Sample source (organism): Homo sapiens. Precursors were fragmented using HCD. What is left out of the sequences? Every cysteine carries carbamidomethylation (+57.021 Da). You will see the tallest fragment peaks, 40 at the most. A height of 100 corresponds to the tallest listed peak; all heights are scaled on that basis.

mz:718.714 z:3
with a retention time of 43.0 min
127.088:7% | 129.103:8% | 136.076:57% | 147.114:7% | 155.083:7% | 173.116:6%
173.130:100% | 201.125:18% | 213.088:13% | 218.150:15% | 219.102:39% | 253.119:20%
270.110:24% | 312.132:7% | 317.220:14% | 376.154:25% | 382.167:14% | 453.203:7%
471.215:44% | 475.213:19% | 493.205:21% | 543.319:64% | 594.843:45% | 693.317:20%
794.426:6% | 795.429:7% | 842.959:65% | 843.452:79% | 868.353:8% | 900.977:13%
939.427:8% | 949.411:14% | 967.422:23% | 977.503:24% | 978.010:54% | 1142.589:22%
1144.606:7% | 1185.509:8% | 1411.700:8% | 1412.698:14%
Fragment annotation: 129.103 -> y1-H2O, 136.076 -> imm(Y), 147.114 -> y1, 173.130 -> a2, 201.125 -> b2, 218.150 -> y2, 270.110 -> internal GPD, 317.220 -> y3, 543.319 -> y5, 794.426 -> y14²⁺, 842.959 -> y15²⁺, 977.503 -> y18²⁺, 978.010 -> y18²⁺ iso1
Top candidate: TVGPDPSLVYRPDVDPEVAK, 90%
Modifications: none | Elemental formula: C96H152N24O32 | Theoretical neutral mass: 2153.1004 Da | Backbone bonds with an ion: 7 of 19